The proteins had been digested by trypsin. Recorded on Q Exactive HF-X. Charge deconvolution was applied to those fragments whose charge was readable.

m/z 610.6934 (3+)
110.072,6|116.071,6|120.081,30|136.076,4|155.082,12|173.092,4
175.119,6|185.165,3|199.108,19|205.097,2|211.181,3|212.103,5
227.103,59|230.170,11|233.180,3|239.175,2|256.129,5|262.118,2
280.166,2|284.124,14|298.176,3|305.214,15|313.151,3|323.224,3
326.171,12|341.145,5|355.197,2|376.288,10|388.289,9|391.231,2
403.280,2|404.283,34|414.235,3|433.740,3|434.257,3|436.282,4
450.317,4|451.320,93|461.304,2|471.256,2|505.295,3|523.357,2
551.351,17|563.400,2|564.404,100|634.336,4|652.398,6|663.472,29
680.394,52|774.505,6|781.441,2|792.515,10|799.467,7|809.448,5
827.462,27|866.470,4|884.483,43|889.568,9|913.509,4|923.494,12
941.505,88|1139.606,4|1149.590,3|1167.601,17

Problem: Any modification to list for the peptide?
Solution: Yes, it carries a TMTpro tag on the N-terminus and a TMTpro tag on K11.

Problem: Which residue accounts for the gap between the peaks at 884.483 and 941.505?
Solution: For a gap of 57.022, the match is glycine (G), with residue mass 57.021.

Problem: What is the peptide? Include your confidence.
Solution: (tmtpro)-VFEFGGPEVLK(tmtpro)
Estimated confidence: firm
Competing matches: n/a

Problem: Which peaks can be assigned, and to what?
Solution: 120.081 is immonium F, 155.082 is int GP, 199.108 is int PE-CO, 205.097 is int FG, 212.103 is int GGP, 227.103 is int PE, 262.118 is int FGG, 284.124 is int GPE, 305.214 is whole tag, 326.171 is int PEV, 341.145 is int GGPE, 376.288 is a1, 404.283 is b1, 436.282 is y5-H2O^2, 451.320 is y1, 523.357 is a2, 551.351 is b2, 564.404 is y2, 652.398 is a3, 663.472 is y3, 680.394 is b3, 774.505 is y4-H2O, 792.515 is y4, 799.467 is a4, 809.448 is b4-H2O, 827.462 is b4, 866.470 is b5-H2O, 884.483 is b5, 889.568 is y5, 913.509 is a6, 923.494 is b6-H2O, 941.505 is b6, 1139.606 is a8, 1149.590 is b8-H2O, 1167.601 is b8

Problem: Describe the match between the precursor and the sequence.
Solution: m/z calculated: 610.6934. Resulting error: 0.0 ppm.

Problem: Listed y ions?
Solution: y1, y2, y3, y4 and y5.